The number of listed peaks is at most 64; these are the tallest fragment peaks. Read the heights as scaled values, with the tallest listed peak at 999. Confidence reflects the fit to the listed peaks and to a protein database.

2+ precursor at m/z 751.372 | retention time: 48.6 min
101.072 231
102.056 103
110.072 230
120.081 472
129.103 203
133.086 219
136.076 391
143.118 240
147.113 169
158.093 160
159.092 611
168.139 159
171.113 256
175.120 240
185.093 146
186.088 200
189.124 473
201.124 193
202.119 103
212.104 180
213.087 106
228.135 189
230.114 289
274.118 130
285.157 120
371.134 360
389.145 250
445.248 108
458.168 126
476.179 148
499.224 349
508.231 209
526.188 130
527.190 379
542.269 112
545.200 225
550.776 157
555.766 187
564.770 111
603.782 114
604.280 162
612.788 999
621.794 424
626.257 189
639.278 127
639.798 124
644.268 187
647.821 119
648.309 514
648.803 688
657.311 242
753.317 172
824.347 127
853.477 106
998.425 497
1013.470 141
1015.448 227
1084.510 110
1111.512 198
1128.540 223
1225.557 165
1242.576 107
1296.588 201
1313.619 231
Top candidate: QTFIGHESDINAVA (likely)
Neutral mass: 1500.729 Da
Matched peaks: 612.788 b11-H2O++; 648.803 b12-NH3++; 648.309 b12-H2O++; 998.425 b9-NH3; 189.124 y2; 120.081 immonium F; 621.794 b11++; 499.224 b9-H2O++; 230.114 b2; 171.113 y2-H2O; 657.311 b12++; 101.072 a1; 1313.619 b12; 110.072 immonium H; 1015.448 b9; 1128.540 b10; 508.231 b9++; 1296.588 b12-NH3; 186.088 int. NA; 1111.512 b10-NH3; 228.135 int. IN; 555.766 b10-H2O++; 212.104 b2-H2O; 1225.557 b11-NH3; 158.093 int. NA-CO; 285.157 int. NAV; 564.770 b10++; 1242.576 b11; 213.087 b2-NH3; 102.056 immonium E; 202.119 a2

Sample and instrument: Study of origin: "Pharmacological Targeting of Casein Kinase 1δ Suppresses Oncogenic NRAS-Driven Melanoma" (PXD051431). Material from Homo sapiens was analysed. Cleavage enzyme: trypsin. Acquired on Q Exactive with HCD.